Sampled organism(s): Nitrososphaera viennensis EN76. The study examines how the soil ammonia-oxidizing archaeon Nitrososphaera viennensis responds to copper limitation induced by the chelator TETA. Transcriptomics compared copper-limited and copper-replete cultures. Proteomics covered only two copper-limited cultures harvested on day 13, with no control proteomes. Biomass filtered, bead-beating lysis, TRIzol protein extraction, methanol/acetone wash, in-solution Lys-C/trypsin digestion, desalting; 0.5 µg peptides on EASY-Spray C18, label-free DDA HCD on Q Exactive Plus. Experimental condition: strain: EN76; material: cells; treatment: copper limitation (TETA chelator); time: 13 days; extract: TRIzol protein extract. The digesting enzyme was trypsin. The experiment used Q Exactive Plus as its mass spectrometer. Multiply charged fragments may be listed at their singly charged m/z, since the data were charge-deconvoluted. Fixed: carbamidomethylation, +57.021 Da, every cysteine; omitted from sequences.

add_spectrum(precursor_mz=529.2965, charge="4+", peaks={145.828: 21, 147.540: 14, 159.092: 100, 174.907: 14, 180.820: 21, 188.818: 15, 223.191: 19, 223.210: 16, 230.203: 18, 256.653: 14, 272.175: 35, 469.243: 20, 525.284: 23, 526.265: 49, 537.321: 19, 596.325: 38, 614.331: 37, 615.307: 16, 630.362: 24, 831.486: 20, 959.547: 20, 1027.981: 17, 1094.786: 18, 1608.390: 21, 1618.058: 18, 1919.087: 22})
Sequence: QPFLGALEWIQEEIKKGK (about even)
Matched peaks: 831.486 -> y7, 959.547 -> y8, 630.362 -> y16³⁺, 614.331 -> b6, 469.243 -> b4-NH3, 525.284 -> b5-H2O, 526.265 -> b5-NH3, 596.325 -> b6-H2O, 159.092 -> imm W